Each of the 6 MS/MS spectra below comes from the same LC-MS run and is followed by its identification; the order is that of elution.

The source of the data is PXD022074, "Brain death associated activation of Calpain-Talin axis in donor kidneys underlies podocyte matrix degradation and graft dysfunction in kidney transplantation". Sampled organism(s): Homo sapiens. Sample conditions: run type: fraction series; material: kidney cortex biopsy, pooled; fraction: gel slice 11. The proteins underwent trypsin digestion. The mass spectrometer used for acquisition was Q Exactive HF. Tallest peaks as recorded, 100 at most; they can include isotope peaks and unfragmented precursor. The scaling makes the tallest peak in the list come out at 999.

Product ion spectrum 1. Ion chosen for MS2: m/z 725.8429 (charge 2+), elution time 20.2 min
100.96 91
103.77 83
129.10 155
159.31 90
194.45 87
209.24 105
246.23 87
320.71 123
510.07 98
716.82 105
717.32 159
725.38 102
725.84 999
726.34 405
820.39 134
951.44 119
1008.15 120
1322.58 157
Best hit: KNEQMMEQKER
Conf.: 90%
Other possibilities: none found
Mass error: +0.6 ppm | Matched intensity: 61%
Assignments: parent-NH3++ (717.32), parent++ (725.84), parent++ iso1 (726.34), y6+ (820.39), y7+ (951.44), y10+ (1322.58)

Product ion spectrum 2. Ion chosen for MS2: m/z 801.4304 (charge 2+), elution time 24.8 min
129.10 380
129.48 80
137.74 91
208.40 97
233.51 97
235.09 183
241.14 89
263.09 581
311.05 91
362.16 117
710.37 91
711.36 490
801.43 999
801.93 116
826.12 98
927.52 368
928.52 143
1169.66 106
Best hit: MMVANKPDKIQQAK
Conf.: 90%
Other possibilities: none found
Mass error: +2.1 ppm | Matched intensity: 71%
Assignments: y1-H2O+ (129.10), a2+ (235.09), b2+ (263.09), b3+ (362.16), parent++ (801.43), parent++ iso1 (801.93), y8+ (927.52), y8+ iso1 (928.52), y10+ (1169.66)

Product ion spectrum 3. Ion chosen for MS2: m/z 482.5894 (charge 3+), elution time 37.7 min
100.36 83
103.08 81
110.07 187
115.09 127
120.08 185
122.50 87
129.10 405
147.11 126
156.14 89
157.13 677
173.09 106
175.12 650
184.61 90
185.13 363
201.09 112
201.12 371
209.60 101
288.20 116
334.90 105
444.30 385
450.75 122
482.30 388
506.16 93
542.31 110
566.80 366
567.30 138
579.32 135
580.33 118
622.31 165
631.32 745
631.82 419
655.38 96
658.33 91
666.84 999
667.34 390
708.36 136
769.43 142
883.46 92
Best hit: LAETMNNIDRLR
Conf.: 99%
Other possibilities: none found
Mass error: +0.5 ppm | Matched intensity: 64%
Assignments: a2+ (157.13), internal AE-CO (173.09), y1+ (175.12), b2+ (185.13), internal AE (201.09), y2+ (288.20), y3+ (444.30), y7++ (450.75), y4-NH3+ (542.31), y9++ (566.80), y9++ iso1 (567.30), y10-H2O++ (622.31), y10++ (631.32), y5-NH3+ (655.38), y11-NH3++ (658.33), y11++ (666.84), y11++ iso1 (667.34), y6-NH3+ (769.43), y7-NH3+ (883.46)

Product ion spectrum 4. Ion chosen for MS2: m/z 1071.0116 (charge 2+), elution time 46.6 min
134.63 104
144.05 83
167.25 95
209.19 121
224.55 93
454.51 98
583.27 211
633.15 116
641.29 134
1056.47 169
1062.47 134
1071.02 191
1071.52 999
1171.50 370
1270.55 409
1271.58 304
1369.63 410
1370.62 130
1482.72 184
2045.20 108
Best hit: GGDQTSLLVVDKETDNMYR
Conf.: 90%
Other possibilities: none found
Mass error: -0.9 ppm | Matched intensity: 39%
Assignments: y4+ (583.27), y8+ (1056.47), y9+ (1171.50), y10+ (1270.55), y11+ (1369.63), y12+ (1482.72)

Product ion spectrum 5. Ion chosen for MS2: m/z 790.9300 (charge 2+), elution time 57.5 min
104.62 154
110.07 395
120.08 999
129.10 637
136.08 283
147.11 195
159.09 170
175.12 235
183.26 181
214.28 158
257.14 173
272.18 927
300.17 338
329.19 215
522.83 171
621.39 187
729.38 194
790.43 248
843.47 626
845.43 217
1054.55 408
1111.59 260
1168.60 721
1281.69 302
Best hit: WLIGGPNPNSLSGIR
Conf.: 90%
Other possibilities: none found
Mass error: -1.0 ppm | Matched intensity: 50%
Assignments: W immonium (159.09), y1+ (175.12), a2+ (272.18), b2+ (300.17), y7-NH3+ (729.38), y8+ (843.47), y10+ (1054.55), y11+ (1111.59), y12+ (1168.60), y13+ (1281.69)

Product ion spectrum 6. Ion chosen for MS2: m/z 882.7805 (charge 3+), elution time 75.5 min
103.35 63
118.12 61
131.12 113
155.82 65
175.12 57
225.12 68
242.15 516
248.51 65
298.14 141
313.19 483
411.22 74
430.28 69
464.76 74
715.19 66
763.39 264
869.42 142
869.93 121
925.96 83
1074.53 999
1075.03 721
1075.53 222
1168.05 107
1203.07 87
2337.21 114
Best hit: LQAWPAELPDEFFELTVDDVRR
Conf.: 90%
Other possibilities: none found
Mass error: +2.7 ppm | Matched intensity: 85%
Assignments: y1+ (175.12), b2-NH3+ (225.12), b2+ (242.15), internal PAE (298.14), b3+ (313.19), internal PAEL (411.22), y3+ (430.28), y12++ (763.39), y14++ (869.42), y14++ iso1 (869.93), y15++ (925.96), y18++ (1074.53), y18++ iso1 (1075.03), y18++ iso2 (1075.53), y20++ (1203.07)